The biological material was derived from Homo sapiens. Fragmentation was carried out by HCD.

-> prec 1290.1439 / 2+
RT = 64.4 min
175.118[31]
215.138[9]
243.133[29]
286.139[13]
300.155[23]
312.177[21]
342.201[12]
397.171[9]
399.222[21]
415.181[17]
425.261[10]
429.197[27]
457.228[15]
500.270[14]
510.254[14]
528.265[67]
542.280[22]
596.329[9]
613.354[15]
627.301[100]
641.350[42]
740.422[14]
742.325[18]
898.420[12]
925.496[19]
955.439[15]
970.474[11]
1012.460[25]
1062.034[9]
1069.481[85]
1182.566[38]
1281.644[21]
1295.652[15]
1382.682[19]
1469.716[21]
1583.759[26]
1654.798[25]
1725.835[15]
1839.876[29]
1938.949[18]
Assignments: y1 = 175.118, a2 = 215.138, b2 = 243.133, VDA internal = 286.139, DAI internal = 300.155, y2 = 312.177, b3 = 342.201, VDAI internal = 399.222, EVDA internal = 415.181, y3 = 425.261, b4 = 457.228, a5 = 500.270, b5-H2O = 510.254, b5 = 528.265, a6 = 613.354, b6 = 641.350, b7 = 740.422, b9 = 925.496, y22²⁺ = 1062.034, y16 = 1583.759, y17 = 1654.798, y18 = 1725.835, y19 = 1839.876, y20 = 1938.949
Proposed sequence: LEVDAIVNAAN[Deamidated]ASLLGGGGVDGC[Carbamidomethyl]IHR, fairly high, 90%
PTMs: deamidation on N11 and carbamidomethylation on C23
Matched intensity: 53%
Cleavages seen: 12 of 25
From protein: ADP-ribose glycohydrolase MACROD2 (MACROD2, A1Z1Q3)
Organism: Homo sapiens
Precursor neutral mass: 2578.273 Da